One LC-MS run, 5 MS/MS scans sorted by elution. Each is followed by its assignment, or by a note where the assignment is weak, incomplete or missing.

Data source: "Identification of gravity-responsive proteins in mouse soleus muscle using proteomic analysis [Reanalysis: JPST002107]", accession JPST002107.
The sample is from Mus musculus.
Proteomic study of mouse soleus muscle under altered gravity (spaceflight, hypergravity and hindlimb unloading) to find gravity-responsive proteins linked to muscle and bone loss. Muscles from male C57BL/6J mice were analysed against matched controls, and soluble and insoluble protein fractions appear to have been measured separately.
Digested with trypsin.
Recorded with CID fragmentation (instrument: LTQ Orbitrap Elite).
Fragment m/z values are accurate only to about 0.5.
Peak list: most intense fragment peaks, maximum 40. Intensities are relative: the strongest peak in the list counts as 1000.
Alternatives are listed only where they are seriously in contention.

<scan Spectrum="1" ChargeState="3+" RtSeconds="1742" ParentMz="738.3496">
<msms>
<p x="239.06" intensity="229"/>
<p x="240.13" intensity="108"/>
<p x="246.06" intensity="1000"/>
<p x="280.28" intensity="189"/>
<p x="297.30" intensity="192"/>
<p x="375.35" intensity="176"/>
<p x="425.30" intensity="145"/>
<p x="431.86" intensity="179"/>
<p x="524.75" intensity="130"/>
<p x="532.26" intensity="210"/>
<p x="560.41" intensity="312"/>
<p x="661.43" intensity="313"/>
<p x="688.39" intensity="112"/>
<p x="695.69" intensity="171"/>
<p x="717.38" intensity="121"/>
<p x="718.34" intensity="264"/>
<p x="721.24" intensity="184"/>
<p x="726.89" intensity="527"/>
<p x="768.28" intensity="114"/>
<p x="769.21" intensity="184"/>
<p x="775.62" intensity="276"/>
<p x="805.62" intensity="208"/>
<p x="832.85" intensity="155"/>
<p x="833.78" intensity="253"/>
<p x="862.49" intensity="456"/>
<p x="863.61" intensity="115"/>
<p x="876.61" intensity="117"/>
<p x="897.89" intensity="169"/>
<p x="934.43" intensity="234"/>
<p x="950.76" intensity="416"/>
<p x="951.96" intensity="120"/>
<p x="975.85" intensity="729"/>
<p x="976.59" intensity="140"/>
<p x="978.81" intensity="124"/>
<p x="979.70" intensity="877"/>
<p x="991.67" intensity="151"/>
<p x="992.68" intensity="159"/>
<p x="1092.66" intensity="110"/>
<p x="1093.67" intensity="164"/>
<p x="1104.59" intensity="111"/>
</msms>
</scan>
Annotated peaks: 246.06 y2, 375.35 y3, 560.41 y4, 688.39 y5, 775.62 y6, 862.49 y7, 431.86 y7^2, 991.67 y8, 1104.59 y9, 768.28 y13^2, 832.85 y14^2, 897.89 y15^2, 532.26 b4-NH3, 863.61 y7 iso1
Best candidate: QKYEESQSELESSQK[Carbamidomethyl]EAR, 70% or QKYEESQSELESSQKE[Carbamidomethyl]AR, 5% or something unlisted, 25%
Too few site-determining ions to place the modification firmly.

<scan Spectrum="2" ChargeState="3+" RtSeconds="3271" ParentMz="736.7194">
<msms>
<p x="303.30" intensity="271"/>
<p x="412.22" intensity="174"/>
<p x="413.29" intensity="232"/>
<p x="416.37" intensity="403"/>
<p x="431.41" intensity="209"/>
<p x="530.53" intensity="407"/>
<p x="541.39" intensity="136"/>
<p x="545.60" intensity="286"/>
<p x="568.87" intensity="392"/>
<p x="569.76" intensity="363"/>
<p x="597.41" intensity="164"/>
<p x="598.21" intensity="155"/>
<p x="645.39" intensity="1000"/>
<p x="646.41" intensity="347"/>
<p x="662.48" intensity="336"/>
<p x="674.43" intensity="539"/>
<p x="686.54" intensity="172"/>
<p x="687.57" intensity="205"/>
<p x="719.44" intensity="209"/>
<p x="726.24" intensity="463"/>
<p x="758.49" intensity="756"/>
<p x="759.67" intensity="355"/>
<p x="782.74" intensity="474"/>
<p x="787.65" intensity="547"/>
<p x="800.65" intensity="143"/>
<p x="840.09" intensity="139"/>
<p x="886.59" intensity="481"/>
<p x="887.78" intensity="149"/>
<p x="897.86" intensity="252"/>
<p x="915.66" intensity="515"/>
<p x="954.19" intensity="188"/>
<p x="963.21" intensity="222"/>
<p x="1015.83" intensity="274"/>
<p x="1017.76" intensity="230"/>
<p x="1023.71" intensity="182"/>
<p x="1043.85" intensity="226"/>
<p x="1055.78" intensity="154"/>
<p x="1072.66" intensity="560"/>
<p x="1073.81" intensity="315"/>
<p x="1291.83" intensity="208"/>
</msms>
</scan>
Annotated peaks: 303.30 y2, 416.37 y3, 530.53 y4, 645.39 y5, 758.49 y6, 886.59 y7, 1072.66 y9, 412.22 b7^2, 1023.71 b9, 568.87 b10^2, 597.41 b11^2, 726.24 b13^2, 782.74 b14^2, 840.09 b15^2, 1017.76 b18^2, 646.41 y5 iso1, 759.67 y6 iso1, 887.78 y7 iso1, 1073.81 y9 iso1
Best candidate: [Carbamidomethyl]-KKHADSVAELGEQIDNLQR, 45% or KK[Carbamidomethyl]HADSVAELGEQIDNLQR, 10% or K[Carbamidomethyl]KHADSVAELGEQIDNLQR, 10% or KKH[Carbamidomethyl]ADSVAELGEQIDNLQR, 5% or something unlisted, 30%
Too few site-determining ions to place the modification firmly.

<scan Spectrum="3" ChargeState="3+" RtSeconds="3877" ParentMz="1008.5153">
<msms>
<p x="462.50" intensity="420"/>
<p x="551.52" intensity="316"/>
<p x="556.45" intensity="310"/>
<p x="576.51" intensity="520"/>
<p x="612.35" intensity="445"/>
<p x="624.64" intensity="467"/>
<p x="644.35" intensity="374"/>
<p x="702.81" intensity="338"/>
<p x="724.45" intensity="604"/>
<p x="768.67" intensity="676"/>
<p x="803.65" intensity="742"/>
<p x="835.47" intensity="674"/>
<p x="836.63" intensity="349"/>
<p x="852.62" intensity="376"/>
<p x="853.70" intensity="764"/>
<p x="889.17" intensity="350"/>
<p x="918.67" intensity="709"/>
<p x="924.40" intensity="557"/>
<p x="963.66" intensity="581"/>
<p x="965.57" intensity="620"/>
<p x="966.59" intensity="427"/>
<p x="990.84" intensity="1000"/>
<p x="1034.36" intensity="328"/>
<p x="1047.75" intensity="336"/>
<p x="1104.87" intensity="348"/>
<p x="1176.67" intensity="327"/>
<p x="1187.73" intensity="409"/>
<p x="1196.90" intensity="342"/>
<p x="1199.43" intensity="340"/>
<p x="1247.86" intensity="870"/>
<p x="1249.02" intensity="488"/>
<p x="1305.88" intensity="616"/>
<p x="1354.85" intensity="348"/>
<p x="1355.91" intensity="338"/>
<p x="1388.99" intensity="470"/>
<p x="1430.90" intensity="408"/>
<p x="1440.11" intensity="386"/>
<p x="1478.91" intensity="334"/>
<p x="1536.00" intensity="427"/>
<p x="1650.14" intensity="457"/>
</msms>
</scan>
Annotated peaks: 462.50 y4, 576.51 y5, 803.65 y7, 918.67 y8, 1047.75 y9, 1176.67 y10, 1247.86 y11, 624.64 y11^2, 1199.43 y21^2, 835.47 b7, 963.66 b8, 1305.88 b11, 1536.00 b13, 768.67 b13^2, 889.17 b15^2, 1388.99 b24^2, 836.63 b7 iso1, 1249.02 y11 iso1
Best candidate: [Carbamidomethyl]-KALQEAHQQTLDDLQAEEDKVNTLTK, 65% or something unlisted, 35%

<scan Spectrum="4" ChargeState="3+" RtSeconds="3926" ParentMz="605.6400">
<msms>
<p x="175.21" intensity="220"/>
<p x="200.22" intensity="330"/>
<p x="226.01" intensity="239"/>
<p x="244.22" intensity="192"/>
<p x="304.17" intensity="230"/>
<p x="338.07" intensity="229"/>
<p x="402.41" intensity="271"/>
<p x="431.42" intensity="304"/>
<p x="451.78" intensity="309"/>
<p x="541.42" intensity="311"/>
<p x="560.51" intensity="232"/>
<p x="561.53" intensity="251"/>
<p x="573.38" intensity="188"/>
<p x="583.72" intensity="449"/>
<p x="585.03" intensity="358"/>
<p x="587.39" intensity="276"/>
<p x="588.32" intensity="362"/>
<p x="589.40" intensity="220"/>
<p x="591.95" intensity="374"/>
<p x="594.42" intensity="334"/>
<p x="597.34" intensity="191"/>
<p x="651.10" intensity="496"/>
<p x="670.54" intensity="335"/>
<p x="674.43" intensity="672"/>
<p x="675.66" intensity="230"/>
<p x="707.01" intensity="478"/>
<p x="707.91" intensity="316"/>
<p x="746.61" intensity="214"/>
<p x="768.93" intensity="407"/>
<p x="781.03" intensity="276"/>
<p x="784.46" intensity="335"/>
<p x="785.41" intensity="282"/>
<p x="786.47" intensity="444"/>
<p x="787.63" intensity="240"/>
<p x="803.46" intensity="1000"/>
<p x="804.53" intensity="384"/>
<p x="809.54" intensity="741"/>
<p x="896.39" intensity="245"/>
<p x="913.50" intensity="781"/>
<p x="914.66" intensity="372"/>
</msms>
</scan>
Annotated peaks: 175.21 y1, 431.42 y3, 560.51 y4, 674.43 y5, 803.46 y6, 402.41 y6^2, 451.78 y7^2, 573.38 y9^2, 541.42 b4, 670.54 b5, 784.46 b6, 913.50 b7, 804.53 y6 iso1, 914.66 b7 iso1
Best candidate: [Carbamyl]-VRELENEVENEQKR, 75% or something unlisted, 25%

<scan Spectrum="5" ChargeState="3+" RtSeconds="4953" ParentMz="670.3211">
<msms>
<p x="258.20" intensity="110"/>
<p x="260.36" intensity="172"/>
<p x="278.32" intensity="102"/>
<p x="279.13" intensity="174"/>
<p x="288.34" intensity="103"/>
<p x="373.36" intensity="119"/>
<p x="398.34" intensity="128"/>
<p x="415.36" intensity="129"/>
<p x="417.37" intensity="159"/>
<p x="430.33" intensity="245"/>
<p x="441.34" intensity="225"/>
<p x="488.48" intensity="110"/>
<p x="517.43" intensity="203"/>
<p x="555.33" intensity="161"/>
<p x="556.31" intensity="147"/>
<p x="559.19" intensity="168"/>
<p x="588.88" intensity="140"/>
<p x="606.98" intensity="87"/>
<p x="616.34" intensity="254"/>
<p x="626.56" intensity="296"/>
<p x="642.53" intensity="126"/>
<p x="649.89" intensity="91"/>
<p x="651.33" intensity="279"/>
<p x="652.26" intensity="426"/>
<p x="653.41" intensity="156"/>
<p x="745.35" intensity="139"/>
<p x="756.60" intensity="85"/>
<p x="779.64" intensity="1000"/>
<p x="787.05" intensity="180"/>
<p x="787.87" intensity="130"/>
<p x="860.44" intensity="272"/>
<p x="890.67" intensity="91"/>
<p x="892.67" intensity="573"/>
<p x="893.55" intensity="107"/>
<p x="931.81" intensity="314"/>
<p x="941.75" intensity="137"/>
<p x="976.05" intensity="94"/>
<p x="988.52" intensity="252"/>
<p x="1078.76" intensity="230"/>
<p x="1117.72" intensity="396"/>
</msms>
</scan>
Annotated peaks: 260.36 y2, 373.36 y3, 517.43 y5, 779.64 y7, 892.67 y8, 1078.76 y10, 616.34 b6, 745.35 b7, 860.44 b8, 988.52 b10, 1117.72 b11, 559.19 b11^2, 931.81 b18^2, 606.98 b12-H2O^2, 430.33 y4 or b4, 893.55 y8 iso1
Best candidate: RSGEGQ[Deamidated]EDAGELDFSGLLK, 85% or something unlisted, 15%
Modified residues: deamidation on Q6; Molecular formula: C84H133N23O34; Calculated mass: 2007.9385 Da; Bond coverage: 11 of 18; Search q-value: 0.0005